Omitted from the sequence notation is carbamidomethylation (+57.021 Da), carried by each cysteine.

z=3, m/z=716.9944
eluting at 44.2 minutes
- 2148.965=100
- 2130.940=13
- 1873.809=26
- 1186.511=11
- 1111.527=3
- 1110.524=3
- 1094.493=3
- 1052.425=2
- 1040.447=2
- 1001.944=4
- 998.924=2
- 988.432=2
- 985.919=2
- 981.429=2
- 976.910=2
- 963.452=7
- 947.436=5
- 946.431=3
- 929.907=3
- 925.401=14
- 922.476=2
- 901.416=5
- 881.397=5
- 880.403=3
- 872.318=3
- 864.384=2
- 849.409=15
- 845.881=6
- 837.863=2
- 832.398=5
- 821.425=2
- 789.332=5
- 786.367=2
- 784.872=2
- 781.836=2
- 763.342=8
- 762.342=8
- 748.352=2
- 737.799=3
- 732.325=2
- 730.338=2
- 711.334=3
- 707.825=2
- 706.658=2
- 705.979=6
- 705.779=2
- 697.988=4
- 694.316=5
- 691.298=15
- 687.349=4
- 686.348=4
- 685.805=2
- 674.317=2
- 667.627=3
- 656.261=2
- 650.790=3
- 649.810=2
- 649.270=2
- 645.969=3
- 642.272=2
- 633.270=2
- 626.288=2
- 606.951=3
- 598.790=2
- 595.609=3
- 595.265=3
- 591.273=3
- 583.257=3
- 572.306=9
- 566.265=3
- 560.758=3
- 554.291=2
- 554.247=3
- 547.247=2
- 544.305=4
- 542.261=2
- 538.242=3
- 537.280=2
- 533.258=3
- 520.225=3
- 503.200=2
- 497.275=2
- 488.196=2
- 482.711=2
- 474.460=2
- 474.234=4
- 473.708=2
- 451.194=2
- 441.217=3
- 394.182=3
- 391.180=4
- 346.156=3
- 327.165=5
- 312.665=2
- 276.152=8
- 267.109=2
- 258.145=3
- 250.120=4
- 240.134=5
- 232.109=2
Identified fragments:
- y2+, 276.15
- y3+, 391.18
- y4+, 554.25
- y5+, 691.30
- y5++, 346.16
- y6+, 762.34
- y7+, 925.40
- y8++, 520.23
- y9+, 1186.51
- y10++, 650.79
- y11++, 732.33
- y12++, 789.33
- y13++, 845.88
- y17+++, 697.99
- b6+, 572.31
- b7+, 686.35
- b8+, 849.41
- b9+, 963.45
- b10+, 1110.52
- b12++, 694.32
- b16+, 1873.81
- b17++, 1001.94
- y2-H2O+, 258.15
- y10-NH3++, 642.27
- y14-NH3++, 901.42
- b5-H2O+, 441.22
- b6-H2O+, 554.29
- b8-NH3+, 832.40
- b9-NH3+, 946.43
- b9-NH3++, 473.71
- b10-NH3++, 547.25
- b12-NH3++, 685.81
- a6+, 544.31
- parent+, 2148.97
- b10+ iso1, 1111.53
Candidate: GGTDKLNYNFNYAHYDEK
ID confidence: near certain
PTMs: none; Mass error: +3.0 ppm; Bonds covered: 14 of 17; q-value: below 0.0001; Taxon: Flavobacterium johnsoniae; Neutral mass: 2147.961 Da; Order taken from the database: G2-K5

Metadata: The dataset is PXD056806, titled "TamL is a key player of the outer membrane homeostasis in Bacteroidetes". The biological material was derived from Flavobacterium johnsoniae. enzyme=trypsin. Analysis was carried out on timsTOF Pro.